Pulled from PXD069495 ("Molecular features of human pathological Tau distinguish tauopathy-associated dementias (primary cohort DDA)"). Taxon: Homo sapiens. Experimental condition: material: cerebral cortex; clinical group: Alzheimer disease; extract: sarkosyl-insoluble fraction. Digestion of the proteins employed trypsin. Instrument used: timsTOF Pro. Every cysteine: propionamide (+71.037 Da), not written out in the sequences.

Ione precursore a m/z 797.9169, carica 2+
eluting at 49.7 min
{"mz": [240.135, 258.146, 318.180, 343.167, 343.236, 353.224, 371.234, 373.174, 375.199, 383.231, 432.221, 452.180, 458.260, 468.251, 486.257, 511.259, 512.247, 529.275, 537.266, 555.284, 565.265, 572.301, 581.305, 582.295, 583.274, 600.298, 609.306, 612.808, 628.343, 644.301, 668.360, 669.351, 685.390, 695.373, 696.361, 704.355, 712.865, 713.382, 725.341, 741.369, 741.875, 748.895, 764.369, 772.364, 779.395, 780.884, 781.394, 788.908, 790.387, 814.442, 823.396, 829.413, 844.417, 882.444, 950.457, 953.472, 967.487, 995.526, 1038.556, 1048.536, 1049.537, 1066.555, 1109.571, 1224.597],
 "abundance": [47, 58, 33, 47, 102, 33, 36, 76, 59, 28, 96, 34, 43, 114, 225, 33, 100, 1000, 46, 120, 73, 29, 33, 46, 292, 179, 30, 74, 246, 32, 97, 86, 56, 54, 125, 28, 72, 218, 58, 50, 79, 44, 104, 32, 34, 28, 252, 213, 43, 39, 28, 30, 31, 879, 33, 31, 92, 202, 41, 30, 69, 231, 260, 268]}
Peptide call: IGSLDNITH(+15.99)VPGGGNK (90%)
PTMs: oxidation on H9
Monoisotopic mass: 1593.8111 Da
Precursor mass error: +5.1 ppm
Intensity explained: 88%
Backbone bonds with an ion: 13 of 15
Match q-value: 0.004
Source protein: Microtubule-associated protein tau (MAPT, P10636)
Residues: 671-686
Taxon: Homo sapiens
Precursor neutral mass: 1593.819 Da
Assignments: {"y6": 529.28, "y9": 882.44, "b6-NH3": 583.27, "y12": 1224.60, "y11": 1109.57, "y8": 781.39, "y7": 628.34, "b10": 1066.56, "b5": 486.26, "b7": 713.38, "precursor-H2O^2": 788.91, "y10": 995.53, "b6": 600.30, "b7-NH3": 696.36, "y11^2": 555.28, "b5-H2O": 468.25, "y8-NH3": 764.37, "a4": 343.24, "y6-NH3": 512.25, "y5": 432.22, "b9": 967.49, "y13^2": 669.35, "y15^2 13C": 741.88, "internal GSLD": 373.17, "y12^2": 612.81, "y14^2": 712.87, "b10-NH3": 1049.54, "y4": 375.20, "b3": 258.15, "a7": 685.39, "b7-H2O": 695.37, "y15^2": 741.37, "b3-H2O": 240.14, "b6-H2O": 582.30, "a5": 458.26, "a10": 1038.56, "b8": 814.44, "b4": 371.23, "y3": 318.18, "b4-H2O": 353.22, "b9-NH3": 950.46, "b10-H2O": 1048.54, "y14-NH3^2": 704.36}